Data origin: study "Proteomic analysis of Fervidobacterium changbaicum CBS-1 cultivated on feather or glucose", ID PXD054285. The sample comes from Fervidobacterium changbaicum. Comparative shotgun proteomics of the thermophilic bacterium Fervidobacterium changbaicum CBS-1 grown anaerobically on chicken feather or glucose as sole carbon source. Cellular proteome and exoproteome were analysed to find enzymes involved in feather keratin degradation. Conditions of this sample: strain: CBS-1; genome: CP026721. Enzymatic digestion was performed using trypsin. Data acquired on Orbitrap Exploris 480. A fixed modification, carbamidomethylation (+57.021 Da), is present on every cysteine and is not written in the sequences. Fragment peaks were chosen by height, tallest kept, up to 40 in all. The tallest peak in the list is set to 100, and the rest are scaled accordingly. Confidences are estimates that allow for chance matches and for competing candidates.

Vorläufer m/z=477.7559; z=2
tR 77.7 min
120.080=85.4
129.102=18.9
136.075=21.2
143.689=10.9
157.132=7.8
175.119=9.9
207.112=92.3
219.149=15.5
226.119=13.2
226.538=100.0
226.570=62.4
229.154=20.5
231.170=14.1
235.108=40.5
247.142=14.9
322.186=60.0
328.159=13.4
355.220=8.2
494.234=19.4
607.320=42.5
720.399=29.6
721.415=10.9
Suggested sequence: SFLIGDFR
Estimated probability: 0.99
Mods: none
Calculated mass: 953.4971 Da
Precursor error: +0.2 ppm
Backbone bonds with an ion: 5 of 7
Organism: Fervidobacterium changbaicum
Stretches of unproven order: S1-F2, G5-D6
What each peak is:
207.11: a2+
120.08: imm F
322.19: y2+
607.32: y5+
235.11: b2+
720.40: y6+
494.23: y4+
175.12: y1+